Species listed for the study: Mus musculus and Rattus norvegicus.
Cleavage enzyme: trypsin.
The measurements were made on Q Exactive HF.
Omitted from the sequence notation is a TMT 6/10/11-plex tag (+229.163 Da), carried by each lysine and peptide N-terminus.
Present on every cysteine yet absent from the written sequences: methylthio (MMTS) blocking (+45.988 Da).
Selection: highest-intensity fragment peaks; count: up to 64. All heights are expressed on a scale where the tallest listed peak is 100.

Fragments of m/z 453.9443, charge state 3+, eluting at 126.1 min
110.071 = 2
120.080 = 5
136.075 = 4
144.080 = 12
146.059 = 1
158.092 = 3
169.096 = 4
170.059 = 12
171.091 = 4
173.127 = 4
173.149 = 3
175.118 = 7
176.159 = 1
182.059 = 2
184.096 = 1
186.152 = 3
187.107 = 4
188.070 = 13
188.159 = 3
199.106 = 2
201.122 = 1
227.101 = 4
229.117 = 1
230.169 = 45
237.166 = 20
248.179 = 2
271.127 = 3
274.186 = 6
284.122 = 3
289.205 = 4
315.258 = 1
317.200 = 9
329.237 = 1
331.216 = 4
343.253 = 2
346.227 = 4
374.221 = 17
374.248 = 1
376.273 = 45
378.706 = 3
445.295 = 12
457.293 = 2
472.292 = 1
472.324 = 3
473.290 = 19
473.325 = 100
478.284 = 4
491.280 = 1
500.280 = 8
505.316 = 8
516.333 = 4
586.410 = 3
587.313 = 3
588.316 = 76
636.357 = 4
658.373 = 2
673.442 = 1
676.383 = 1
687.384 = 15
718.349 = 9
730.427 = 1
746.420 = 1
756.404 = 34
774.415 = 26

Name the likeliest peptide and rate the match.
SGVDVSLPK - high

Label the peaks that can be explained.
y_2 at 473.325; b_4 at 588.316; whole tag at 230.169; y_1 at 376.273; b_6-H2O at 756.404; b_6 at 774.415; y_2++ at 237.166; b_3 at 473.290; b_2 at 374.221; b_5 at 687.384; a_3 at 445.295; b_1 at 317.200; internal-SL-CO at 173.127; a_2 at 346.227; a_1 at 289.205; internal-VS at 187.107; internal-VS-H2O at 169.096; y_3 at 586.410; a_6 at 746.420; internal-SL at 201.122; y_4 at 673.442

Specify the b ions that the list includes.
b1, b2, b3, b4, b5 and b6.

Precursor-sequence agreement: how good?
Theory gives m/z 453.9464; the error is then -4.7 ppm.

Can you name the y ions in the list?
y1, y2, y3 and y4.

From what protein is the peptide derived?
AHNAK nucleoprotein (Ahnak, E9Q616, Mus musculus), residues 1714 to 1722; it is shared, with other genes numbering 1.